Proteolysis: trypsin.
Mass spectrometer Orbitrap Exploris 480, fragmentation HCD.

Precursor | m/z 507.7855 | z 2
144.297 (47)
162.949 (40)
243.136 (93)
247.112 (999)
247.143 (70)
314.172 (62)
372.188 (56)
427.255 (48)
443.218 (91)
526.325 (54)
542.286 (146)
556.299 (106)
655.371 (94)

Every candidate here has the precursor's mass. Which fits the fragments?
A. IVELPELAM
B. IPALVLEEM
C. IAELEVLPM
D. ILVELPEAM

C, i.e. IAELEVLPM. The counts of b and y ions that match are 0 for A, 0 for B, 5 for C and 0 for D.

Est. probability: 99%
Peak identities:
y2 +PM 247.112
b3 +IAE 314.172
b4 +L 427.255
b5 +E 556.299
b6 +V 655.371
int(EL) 243.136
int(AELE) 443.218